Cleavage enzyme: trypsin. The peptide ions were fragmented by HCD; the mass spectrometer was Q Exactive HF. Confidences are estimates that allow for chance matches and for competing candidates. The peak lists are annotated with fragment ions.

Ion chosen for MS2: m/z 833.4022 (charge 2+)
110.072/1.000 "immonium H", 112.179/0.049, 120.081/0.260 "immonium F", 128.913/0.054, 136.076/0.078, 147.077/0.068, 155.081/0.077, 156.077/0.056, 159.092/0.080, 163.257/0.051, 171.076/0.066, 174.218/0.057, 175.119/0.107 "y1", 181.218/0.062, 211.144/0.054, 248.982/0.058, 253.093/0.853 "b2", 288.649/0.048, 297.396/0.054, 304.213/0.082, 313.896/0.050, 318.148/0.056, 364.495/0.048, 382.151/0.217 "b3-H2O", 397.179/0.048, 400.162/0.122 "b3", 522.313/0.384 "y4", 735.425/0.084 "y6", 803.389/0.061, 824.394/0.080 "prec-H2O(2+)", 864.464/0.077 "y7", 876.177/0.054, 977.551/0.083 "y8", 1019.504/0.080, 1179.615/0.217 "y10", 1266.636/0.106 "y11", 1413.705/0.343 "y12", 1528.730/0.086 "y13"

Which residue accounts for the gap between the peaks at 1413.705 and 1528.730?
The residue matching the gap of 115.025 is aspartate (D), residue mass 115.027.

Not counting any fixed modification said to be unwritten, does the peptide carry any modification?
None.

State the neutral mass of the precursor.
1664.790 Da. Working: subtract the proton mass 1.00728 from the m/z, then multiply by 2.

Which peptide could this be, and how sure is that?
#1 HDFSSDLENVPHLR (0.99)

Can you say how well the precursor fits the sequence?
Theoretical m/z 833.4026; mass error -0.5 ppm.